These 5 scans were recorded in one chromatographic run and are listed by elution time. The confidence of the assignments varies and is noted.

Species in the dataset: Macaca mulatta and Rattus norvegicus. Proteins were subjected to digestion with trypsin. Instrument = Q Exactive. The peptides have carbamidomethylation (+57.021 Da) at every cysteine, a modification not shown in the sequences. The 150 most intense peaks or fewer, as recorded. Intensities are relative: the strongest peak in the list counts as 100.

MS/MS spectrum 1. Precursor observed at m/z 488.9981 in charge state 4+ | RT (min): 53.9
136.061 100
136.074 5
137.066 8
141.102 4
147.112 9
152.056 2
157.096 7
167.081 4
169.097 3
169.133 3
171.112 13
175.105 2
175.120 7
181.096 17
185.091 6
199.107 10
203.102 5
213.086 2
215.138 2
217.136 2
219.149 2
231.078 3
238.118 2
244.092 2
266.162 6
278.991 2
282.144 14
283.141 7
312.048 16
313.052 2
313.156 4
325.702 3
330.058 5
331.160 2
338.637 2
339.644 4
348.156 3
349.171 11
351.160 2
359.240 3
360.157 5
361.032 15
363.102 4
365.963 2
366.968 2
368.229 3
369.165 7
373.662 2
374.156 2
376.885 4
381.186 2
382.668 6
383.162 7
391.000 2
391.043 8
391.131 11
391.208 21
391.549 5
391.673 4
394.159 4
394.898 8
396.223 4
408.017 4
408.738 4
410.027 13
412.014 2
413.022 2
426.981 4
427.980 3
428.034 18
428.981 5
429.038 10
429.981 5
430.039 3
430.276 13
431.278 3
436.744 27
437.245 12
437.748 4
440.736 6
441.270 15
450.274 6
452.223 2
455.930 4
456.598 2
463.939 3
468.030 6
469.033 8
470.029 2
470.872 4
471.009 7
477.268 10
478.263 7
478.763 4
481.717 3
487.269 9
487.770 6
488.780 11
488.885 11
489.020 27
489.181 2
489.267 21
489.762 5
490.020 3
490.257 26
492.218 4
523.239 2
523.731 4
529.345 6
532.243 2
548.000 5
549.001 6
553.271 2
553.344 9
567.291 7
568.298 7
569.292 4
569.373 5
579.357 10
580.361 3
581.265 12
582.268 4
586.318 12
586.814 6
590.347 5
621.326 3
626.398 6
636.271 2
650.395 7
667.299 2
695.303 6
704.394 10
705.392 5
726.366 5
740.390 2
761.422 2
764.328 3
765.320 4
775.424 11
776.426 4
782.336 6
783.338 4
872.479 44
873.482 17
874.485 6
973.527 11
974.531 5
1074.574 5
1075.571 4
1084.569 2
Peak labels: 147.112 = y1; 349.171 = y3; 477.268 = y4; 590.347 = y5; 704.394 = y6; 775.424 = y7; 872.479 = y8; 436.744 = y8++; 973.527 = y9; 487.269 = y9++; 1074.574 = y10; 586.318 = y11++; 391.208 = y11+++; 266.162 = b2; 381.186 = b3; 452.223 = b4; 581.265 = b5; 695.303 = b6; 348.156 = b6++; 782.336 = b7; 391.673 = b7++; 331.160 = y3-H2O; 478.263 = y9-H2O++; 621.326 = y12-NH3++; 339.644 = b6-NH3++; 764.328 = b7-H2O; 765.320 = b7-NH3; 382.668 = b7-H2O++; 383.162 = b7-NH3++; 481.717 = b9-H2O++; 532.243 = b10-H2O++; 553.271 = a5; 283.141 = int PAN; 396.223 = int PANL; 437.245 = y8++ 13C; 437.748 = y8++ 13C2; 478.763 = y9-H2O++ 13C; 487.770 = y9++ 13C; 582.268 = b5 13C; 586.814 = y11++ 13C; 705.392 = y6 13C; 776.426 = y7 13C; 783.338 = b7 13C; 873.482 = y8 13C; 874.485 = y8 13C2; 974.531 = y9 13C; 1075.571 = y10 13C
Candidate: HKDAENSPTTPANLKSDK
Conf.: confident, 99%
Precursor mass error: +1.7 ppm

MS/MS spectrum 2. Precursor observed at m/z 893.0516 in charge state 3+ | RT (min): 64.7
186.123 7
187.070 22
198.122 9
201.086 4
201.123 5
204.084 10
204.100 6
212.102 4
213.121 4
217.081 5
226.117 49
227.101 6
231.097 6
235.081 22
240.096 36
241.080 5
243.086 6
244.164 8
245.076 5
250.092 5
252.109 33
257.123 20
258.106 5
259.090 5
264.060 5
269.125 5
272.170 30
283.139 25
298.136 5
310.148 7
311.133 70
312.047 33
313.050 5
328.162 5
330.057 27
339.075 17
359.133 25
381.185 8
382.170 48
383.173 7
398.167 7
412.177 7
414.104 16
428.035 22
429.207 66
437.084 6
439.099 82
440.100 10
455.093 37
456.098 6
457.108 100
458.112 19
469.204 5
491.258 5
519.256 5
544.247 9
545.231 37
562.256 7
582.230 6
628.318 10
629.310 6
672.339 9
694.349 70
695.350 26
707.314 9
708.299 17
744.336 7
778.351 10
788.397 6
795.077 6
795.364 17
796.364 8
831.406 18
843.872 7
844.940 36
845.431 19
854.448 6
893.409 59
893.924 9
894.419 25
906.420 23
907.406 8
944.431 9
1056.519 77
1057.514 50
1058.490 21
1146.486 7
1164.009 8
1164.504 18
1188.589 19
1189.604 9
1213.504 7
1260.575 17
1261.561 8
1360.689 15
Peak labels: 204.100 = y2; 429.207 = y4; 694.349 = y7; 831.406 = y8; 1056.519 = y10; 1260.575 = y12; 257.123 = b2; 328.162 = b3; 562.256 = b5; 187.070 = y2-NH3; 412.177 = y4-NH3; 240.096 = b2-NH3; 310.148 = b3-H2O; 311.133 = b3-NH3; 381.185 = b4-H2O; 382.170 = b4-NH3; 544.247 = b5-H2O; 545.231 = b5-NH3; 707.314 = b6-H2O; 708.299 = b6-NH3; 778.351 = b7-H2O; 1164.504 = b21-H2O++; 198.122 = int PQ-CO; 226.117 = int PQ; 283.139 = int PQG; 398.167 = int AYY; 469.204 = int AAYY; 491.258 = int PPAPQ; 628.318 = int PQHPPA; 383.173 = b4-NH3 13C; 695.350 = y7 13C; 1057.514 = y10 13C
Candidate: QQAAYYAQTS(+79.97)PQGM(+15.99)PQHPPAPQGQ
Conf.: leaning, 80%
Alternative assignments: QQAAYYAQT(+79.97)SPQGM(+15.99)PQHPPAPQGQ - doubtful, 10%
Localization is not certain.

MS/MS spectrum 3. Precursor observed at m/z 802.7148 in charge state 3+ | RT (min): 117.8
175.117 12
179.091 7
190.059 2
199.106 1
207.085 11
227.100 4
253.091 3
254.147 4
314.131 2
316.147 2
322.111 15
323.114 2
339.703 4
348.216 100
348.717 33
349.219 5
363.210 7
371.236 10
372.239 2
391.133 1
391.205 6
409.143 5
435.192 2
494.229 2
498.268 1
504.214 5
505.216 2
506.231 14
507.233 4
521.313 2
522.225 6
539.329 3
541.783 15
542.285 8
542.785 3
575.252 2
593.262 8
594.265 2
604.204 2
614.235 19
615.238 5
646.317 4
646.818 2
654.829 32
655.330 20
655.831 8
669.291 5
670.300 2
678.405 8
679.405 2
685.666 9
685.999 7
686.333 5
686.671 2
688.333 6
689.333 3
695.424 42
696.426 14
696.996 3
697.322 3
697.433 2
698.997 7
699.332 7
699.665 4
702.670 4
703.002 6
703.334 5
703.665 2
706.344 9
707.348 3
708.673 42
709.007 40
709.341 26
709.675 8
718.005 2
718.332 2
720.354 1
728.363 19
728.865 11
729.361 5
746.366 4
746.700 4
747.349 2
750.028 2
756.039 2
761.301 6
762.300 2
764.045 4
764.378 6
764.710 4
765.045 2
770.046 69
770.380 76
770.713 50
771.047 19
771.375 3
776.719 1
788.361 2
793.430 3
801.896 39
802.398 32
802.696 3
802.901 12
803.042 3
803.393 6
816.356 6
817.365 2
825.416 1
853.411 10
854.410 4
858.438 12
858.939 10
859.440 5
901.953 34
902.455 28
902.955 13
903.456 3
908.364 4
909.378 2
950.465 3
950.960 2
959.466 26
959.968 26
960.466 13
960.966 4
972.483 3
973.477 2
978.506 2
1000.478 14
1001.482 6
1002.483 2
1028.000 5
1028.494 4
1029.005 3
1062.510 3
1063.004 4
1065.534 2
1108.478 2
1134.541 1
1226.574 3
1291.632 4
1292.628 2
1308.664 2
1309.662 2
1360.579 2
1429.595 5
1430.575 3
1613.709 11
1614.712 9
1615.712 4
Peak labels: 175.117 = y1; 371.236 = y3; 695.424 = y6; 348.216 = y6++; 498.268 = y9++; 541.783 = y10++; 1308.664 = y12; 654.829 = y12++; 728.363 = y13++; 858.438 = y15++; 901.953 = y16++; 959.466 = y17++; 1028.000 = y18++; 685.666 = y18+++; 604.204 = b5; 339.703 = y6-NH3++; 793.430 = y7-NH3; 978.506 = y9-NH3; 1065.534 = y10-NH3; 1291.632 = y12-NH3; 646.317 = y12-NH3++; 950.465 = y17-H2O++; 1062.510 = y19-H3PO4++; 254.147 = b3-H3PO4; 391.205 = b4-H3PO4; 506.231 = b5-H3PO4; 593.262 = b6-H3PO4; 706.344 = b7-H3PO4; 853.411 = b8-H3PO4; 1000.478 = b9-H3PO4; 1226.574 = b11-H3PO4; 1613.709 = b15-H3PO4; 770.046 = p-H3PO4+++; 199.106 = int PE-CO; 227.100 = int PE; 253.091 = int HD; 314.131 = int PES; 316.147 = int DSI; 521.313 = int PARPV; 614.235 = int PESGQD; 348.717 = y6++ 13C; 349.219 = y6++ 13C2; 372.239 = y3 13C; 507.233 = b5-H3PO4 13C; 542.285 = y10++ 13C; 542.785 = y10++ 13C2; 594.265 = b6-H3PO4 13C; 615.238 = int PESGQD 13C; 646.818 = y12-NH3++ 13C; 655.330 = y12++ 13C; 655.831 = y12++ 13C2; 685.999 = y18+++ 13C; 686.333 = y18+++ 13C2; 686.671 = y18+++ 13C3; 696.426 = y6 13C; 697.433 = y6 13C2; 707.348 = b7-H3PO4 13C; 728.865 = y13++ 13C; 729.361 = y13++ 13C2; 770.380 = p-H3PO4+++ 13C; 770.713 = p-H3PO4+++ 13C2; 771.047 = p-H3PO4+++ 13C3; 854.410 = b8-H3PO4 13C; 858.939 = y15++ 13C; 859.440 = y15++ 13C2; 902.455 = y16++ 13C; 902.955 = y16++ 13C2; 903.456 = y16++ 13C3; 950.960 = y17-H2O++ 13C; 959.968 = y17++ 13C; 960.466 = y17++ 13C2; 960.966 = y17++ 13C3; 1001.482 = b9-H3PO4 13C; 1002.483 = b9-H3PO4 13C2; 1028.494 = y18++ 13C; 1029.005 = y18++ 13C2; 1063.004 = y19-H3PO4++ 13C; 1292.628 = y12-NH3 13C; 1309.662 = y12 13C; 1614.712 = b15-H3PO4 13C; 1615.712 = b15-H3PO4 13C2
Candidate: ALS(+79.97)HDSIFFPESGQDPARPVR
Conf.: confident, 99%
Precursor mass error: +2.5 ppm

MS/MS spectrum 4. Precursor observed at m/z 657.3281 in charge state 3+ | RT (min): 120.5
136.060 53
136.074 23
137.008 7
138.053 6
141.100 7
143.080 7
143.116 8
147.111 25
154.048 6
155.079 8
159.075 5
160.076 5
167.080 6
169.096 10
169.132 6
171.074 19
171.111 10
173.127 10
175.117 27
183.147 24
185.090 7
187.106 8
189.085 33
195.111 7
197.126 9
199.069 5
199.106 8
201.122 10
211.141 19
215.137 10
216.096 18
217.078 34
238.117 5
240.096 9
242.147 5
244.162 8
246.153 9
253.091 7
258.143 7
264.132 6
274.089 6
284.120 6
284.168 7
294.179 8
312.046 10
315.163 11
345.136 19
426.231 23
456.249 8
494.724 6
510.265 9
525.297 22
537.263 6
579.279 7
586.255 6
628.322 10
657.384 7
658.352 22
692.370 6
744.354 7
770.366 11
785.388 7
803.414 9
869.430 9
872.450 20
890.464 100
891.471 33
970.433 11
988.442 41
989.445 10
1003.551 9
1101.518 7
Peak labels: 147.111 = y1; 284.168 = y2; 510.265 = y4; 988.442 = y8; 494.724 = y8++; 1101.518 = y9; 217.078 = b2; 345.136 = b3; 770.366 = b7; 869.430 = b8; 579.279 = y5-H3PO4; 692.370 = y6-H3PO4; 890.464 = y8-H3PO4; 970.433 = y8-H2O; 1003.551 = y9-H3PO4; 199.069 = b2-H2O; 537.263 = b5-H2O; 189.085 = a2; 315.163 = int SQV; 426.231 = int QPLS; 525.297 = int PLSQV; 891.471 = y8-H3PO4 13C; 989.445 = y8 13C
Candidate: SEQPLSQVLPTLS(+79.97)PEHK
Conf.: confident, 99%
Precursor mass error: +3.4 ppm

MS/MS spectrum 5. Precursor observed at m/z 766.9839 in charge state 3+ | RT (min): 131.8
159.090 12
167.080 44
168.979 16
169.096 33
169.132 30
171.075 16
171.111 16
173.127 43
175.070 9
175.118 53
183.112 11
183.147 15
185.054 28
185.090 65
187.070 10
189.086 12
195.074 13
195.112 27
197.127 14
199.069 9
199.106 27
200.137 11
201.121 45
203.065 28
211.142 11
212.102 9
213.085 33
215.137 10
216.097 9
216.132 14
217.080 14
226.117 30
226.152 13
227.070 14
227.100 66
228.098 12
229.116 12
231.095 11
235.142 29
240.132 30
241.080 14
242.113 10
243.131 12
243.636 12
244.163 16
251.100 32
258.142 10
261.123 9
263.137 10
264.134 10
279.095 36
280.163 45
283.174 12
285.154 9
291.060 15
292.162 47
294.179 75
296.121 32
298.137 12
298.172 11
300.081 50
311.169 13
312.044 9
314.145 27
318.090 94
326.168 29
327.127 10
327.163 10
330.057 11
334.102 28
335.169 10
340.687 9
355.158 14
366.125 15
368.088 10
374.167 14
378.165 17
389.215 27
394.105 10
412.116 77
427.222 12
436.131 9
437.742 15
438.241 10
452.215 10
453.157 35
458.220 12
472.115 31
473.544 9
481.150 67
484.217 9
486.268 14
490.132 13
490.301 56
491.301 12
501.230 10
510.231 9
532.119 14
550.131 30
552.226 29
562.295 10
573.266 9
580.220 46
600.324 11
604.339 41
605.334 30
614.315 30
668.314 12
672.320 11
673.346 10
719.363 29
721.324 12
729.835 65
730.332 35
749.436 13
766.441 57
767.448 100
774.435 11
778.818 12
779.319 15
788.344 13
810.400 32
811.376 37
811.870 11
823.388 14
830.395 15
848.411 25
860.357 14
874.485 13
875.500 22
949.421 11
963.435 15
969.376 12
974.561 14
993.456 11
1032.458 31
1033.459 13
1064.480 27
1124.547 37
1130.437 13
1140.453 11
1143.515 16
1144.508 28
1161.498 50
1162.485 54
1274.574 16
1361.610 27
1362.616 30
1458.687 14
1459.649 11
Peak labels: 294.179 = y2; 197.127 = y3++; 490.301 = y4; 604.339 = y5; 719.363 = y6; 848.411 = y7; 963.435 = y8; 1130.437 = y9; 778.818 = y13++; 860.357 = y14++; 203.065 = b2; 318.090 = b3; 481.150 = b4; 580.220 = b5; 830.395 = y7-H2O; 1032.458 = y9-H3PO4; 1161.498 = y10-H3PO4; 1274.574 = y11-H3PO4; 1361.610 = y12-H3PO4; 1458.687 = y13-H3PO4; 729.835 = y13-H3PO4++; 811.376 = y14-H3PO4++; 185.054 = b2-H2O; 300.081 = b3-H2O; 175.070 = a2; 453.157 = a4; 552.226 = a5; 280.163 = int PSL-H2O; 298.172 = int PSL; 311.169 = int NPV; 327.127 = int DNP; 366.125 = int SDY; 378.165 = int DYV; 491.301 = y4 13C; 730.332 = y13-H3PO4++ 13C; 779.319 = y13++ 13C; 1033.459 = y9-H3PO4 13C; 1362.616 = y12-H3PO4 13C
Candidate: DSDYVYPSLES(+79.97)DEDNPVFK
Conf.: confident, 98%
Precursor mass error: +2.0 ppm